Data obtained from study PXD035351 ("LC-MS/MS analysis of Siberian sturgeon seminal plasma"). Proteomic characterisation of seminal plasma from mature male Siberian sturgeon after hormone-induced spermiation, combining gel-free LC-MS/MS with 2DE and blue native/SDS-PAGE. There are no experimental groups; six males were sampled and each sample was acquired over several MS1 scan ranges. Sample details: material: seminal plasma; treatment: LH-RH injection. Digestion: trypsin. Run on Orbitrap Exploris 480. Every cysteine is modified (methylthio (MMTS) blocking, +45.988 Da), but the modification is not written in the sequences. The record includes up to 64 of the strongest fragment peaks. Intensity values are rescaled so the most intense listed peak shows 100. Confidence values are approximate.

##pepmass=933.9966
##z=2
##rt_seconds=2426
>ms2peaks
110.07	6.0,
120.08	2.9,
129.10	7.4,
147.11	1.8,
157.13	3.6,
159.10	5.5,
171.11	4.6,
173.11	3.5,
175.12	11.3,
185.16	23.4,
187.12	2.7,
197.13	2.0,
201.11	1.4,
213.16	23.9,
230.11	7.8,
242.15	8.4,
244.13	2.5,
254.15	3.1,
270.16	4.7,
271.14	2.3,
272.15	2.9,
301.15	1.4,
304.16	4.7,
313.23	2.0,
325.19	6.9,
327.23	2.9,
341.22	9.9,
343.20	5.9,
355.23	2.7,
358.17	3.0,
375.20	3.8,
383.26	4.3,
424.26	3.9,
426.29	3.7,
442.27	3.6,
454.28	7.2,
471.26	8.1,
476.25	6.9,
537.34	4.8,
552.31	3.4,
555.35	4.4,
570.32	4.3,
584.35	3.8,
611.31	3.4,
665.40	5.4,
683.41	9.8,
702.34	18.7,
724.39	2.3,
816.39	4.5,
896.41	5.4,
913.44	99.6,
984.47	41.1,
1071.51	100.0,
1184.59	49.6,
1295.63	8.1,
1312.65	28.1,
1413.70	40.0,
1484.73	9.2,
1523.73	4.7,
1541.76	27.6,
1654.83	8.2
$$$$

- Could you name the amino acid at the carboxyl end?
  The residue is arginine (R).

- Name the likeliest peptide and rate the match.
  IVIGATQLSAPNPETAQ[Deamidated]R, 99%

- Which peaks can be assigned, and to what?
  y1 (175.12); y2 (304.16); y3 (375.20); y4 (476.25); y6 (702.34); y7 (816.39); y8 (913.44); y9 (984.47); y10 (1071.51); y11 (1184.59); y12 (1312.65); y13 (1413.70); y14 (1484.73); y15 (1541.76); y16 (1654.83); b2 (213.16); b4 (383.26); b6 (555.35); b7 (683.41); y3-NH3 (358.17); y8-NH3 (896.41); y12-NH3 (1295.63); y15-H2O (1523.73); b6-H2O (537.34); b7-H2O (665.40); int TQ (230.11); int QL (242.15); int ATQ (301.15); int VIGA (341.22); int TQL (343.20)

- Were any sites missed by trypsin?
  Zero.

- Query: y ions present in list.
  y1, y2, y3, y4, y6, y7, y8, y9, y10, y11, y12, y13, y14, y15 and y16.